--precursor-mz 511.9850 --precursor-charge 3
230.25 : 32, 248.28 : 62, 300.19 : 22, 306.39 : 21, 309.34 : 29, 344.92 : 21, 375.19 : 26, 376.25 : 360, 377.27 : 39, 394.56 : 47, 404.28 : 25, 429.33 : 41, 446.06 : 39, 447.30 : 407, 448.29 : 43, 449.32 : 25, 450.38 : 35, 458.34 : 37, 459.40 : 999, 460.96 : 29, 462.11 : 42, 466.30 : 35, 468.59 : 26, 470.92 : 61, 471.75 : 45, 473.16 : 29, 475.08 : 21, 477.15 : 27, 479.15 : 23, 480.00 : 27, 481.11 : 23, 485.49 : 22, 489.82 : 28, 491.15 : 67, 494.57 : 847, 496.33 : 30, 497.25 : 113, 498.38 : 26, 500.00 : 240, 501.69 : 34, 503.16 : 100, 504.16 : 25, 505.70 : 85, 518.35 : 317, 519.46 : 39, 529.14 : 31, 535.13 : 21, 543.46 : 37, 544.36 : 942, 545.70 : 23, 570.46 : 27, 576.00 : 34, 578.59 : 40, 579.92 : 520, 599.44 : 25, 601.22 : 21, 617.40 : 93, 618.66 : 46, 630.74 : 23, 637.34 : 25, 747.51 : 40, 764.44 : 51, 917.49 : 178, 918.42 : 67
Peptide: [TMT6plex]-IGFAEK[Acetyl]VAAK[TMT6plex] 99%
Monoisotopic mass: 1532.9332 Da | Cleavages seen: 6 of 9 | Protein: Fumarate hydratase, mitochondrial (FH, P07954) | Residues: 287-296 | Neutral mass: 1532.933 Da | Stretches of unproven order: I1-F3, A4-E5
Fragment ions:
459.40: b(6)++
544.36: b(8)++
494.57: y(7)++
579.92: b(9)++
447.30: y(2)
376.25: y(1)
518.35: y(3)
500.00: b(7)-H2O++
917.49: b(6)
617.40: y(4)
918.42: b(6) M+1
448.29: y(2) M+1
429.33: y(2)-H2O
747.51: b(5)
377.27: y(1) M+1
519.46: y(3) M+1
599.44: y(4)-H2O

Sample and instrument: Organism of origin: Homo sapiens. Cell lysates digested, acetyl-lysine peptides enriched with an antibody, TMT-10plex labelled with a pooled bridge channel, analysed by LC-MS/MS on an Orbitrap Fusion. Recorded for this sample: material: cells; health: high grade serous ovarian cancer; extract: acetyl-lysine peptide enrichment (acetylome); multiplexed conditions: cell line pairs (platinum-sensitive and resistant), carboplatin 8 h, 24 h or vehicle, plus bridge channel. Proteins were digested with trypsin. Acquired on Orbitrap Fusion with CID. Fragment tolerance: 0.5 m/z.